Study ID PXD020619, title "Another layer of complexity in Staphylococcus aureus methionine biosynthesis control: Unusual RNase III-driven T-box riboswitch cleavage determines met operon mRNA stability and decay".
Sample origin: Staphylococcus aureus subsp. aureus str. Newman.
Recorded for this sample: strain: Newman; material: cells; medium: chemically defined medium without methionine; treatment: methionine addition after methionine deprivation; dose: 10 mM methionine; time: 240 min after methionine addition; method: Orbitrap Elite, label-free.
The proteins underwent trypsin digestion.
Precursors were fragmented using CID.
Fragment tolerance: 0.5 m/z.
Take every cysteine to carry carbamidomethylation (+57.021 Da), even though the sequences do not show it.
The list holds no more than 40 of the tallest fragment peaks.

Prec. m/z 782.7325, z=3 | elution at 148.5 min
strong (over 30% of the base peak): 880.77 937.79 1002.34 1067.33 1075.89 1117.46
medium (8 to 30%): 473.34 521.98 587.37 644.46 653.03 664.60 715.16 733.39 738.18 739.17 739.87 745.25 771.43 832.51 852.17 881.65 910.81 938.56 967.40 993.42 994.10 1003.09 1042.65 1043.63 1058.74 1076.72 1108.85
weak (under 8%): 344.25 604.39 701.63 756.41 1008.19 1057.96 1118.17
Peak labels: 604.39 is y4, 733.39 is y5 +E, 832.51 is y6 +V, 1042.65 is y8 +PL, 521.98 is y8++, 664.60 is y10++ +RE, 738.18 is y11++ +F, 852.17 is y13++ +EV, 880.77 is y14++ +G, 937.79 is y15++ +N, 1002.34 is y16++ +E, 1075.89 is y17++ +F, 344.25 is b3 +[Delta:H(2)C(2)]-LGF, 653.03 is b11++, 701.63 is b12++ +P, 756.41 is b7-NH3, 745.25 is a7, 473.34 is b4 or y7++, 1043.63 is y8 M+1
Peptide: [Delta:H(2)C(2)]-LGFENGEVFREPLVEFFYK
Match confidence: leaning, 75%